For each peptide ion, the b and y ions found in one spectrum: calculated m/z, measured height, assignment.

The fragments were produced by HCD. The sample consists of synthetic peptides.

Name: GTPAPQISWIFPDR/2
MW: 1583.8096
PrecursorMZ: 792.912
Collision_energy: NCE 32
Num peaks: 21
159.076 4 b2+
175.119 15 y1+
256.129 12 b3+
290.146 1 y2+
327.166 14 b4+
387.199 30 y3+
534.267 36 y4+
552.278 1 b6+
581.306 1 y9++
629.833 98 y10++
647.351 24 y5+
665.362 7 b7+
713.878 16 y12++
764.401 1 y13++
833.430 22 y6+
920.462 63 y7+
1033.547 44 y8+
1161.605 12 y9+
1258.658 100 y10+
1329.695 12 y11+
1426.748 9 y12+

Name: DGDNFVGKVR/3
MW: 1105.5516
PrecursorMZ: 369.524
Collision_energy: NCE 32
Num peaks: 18
173.056 12 b2+
175.119 21 y1+
201.645 2 y3++
230.156 24 y4++
274.187 28 y2+
279.690 10 y5++
288.083 3 b3+
353.224 7 y6++
402.126 2 b4+
402.282 7 y3+
410.245 4 y7++
459.304 100 y4+
467.759 2 y8++
496.270 2 y9++
549.194 2 b5+
558.372 43 y5+
705.441 11 y6+
819.484 2 y7+

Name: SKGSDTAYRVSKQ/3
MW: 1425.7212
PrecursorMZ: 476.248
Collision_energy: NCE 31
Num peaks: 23
147.076 30 y1+
216.134 22 b2+
273.156 2 b3+
275.171 5 y2+
362.203 3 y3+
390.722 2 y6++
426.240 2 y7++
475.215 5 b5+
476.764 23 y8++
483.736 2 b9++
533.270 4 b10++
534.278 6 y9++
576.786 4 b11++
577.794 10 y10++
606.304 100 y11++
617.373 3 y5+
640.833 15 b12++
670.352 2 y12++
780.436 10 y6+
851.473 7 y7+
952.521 5 y8+
1065.532 17 b10+
1067.548 3 y9+

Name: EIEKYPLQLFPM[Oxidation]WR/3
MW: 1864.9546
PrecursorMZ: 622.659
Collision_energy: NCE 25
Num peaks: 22
243.134 3 b2+
303.147 18 y4++
376.681 9 y5++
380.697 2 b6++
437.239 2 b7++
501.269 8 b8++
557.811 6 b9++
602.321 3 y9++
605.286 100 y4+
631.345 2 b10++
663.335 3 b5+
683.852 4 y10++
747.900 4 y11++
752.355 34 y5+
760.388 2 b6+
812.421 20 y12++
865.439 30 y6+
873.472 7 b7+
993.497 9 y7+
1001.530 9 b8+
1114.614 5 b9+
1203.634 1 y9+